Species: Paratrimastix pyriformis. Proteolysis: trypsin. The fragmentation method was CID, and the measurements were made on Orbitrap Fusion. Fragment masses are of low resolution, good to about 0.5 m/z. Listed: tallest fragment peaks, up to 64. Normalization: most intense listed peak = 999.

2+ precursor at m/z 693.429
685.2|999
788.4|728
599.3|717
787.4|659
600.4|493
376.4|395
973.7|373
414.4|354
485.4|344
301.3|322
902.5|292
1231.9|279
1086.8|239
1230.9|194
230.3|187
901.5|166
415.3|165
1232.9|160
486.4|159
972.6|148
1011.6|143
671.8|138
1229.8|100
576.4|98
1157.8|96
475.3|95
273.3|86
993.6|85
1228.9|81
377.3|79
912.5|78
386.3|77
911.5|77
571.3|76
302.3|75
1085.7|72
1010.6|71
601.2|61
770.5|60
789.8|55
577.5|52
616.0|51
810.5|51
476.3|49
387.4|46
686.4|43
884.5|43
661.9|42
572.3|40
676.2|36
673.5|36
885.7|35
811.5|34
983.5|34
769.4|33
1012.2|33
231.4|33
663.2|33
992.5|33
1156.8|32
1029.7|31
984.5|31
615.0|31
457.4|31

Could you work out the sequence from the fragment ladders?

At charge 2+, a precursor m/z of 693.429 gives a neutral mass of 1384.843 Da.

y ladder from the C-terminus, baseline water + proton = 19.018:
y1 376.4: +357.4 = K(+229.16)
y2 475.3: +98.9 = V
y3 576.4: +101.1 = T
y5 787.4: +211.0 = a gap that could be N + P
y6 901.5: +114.1 = N
y7 972.6: +71.1 = A
y8 1085.7: +113.1 = L/I
Remainder from the last y ion to MH+: 300.2 = A with the terminal +229.16

In the b series, reading runs from the N-terminus and begins at a proton (1.007):
b1 301.3: +300.3 = A with the terminal +229.16
b2 414.4: +113.1 = L/I
b3 485.4: +71.0 = A
b4 599.3: +113.9 = N
b6 810.5: +211.2 = a gap that could be N + P
b7 911.5: +101.0 = T
b8 1010.6: +99.1 = V
Remaining mass between the last b ion and MH+ - H2O: 357.2 = K(+229.16)

Reading, N- to C-terminus: (tmt)-ALAN<211.2>TVK(tmt) (unresolved stretches are given as masses). Mass does not tell L from I, so L stands for either.

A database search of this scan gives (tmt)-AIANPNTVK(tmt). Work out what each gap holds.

211.2 Da is PN, whose residues add up to 211.096.
Whole peptide: calculated 1384.844 Da, measured 1384.843.

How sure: 99%
Interpreted peaks: a(1) 273.3, b(1) 301.3, y(1) 376.4, y(1) M+1 377.3, a(2) 386.3, b(2) 414.4, y(2) 475.3, b(3) 485.4, y(3) 576.4, b(4) 599.3, y(4)-NH3 673.5, y(5)-NH3 770.5, y(5) 787.4, b(6) 810.5, b(6) M+1 811.5, y(6)-NH3 884.5, y(6) 901.5, b(7) 911.5, y(7) 972.6, b(8)-NH3 993.6, b(8) 1010.6, y(8) 1085.7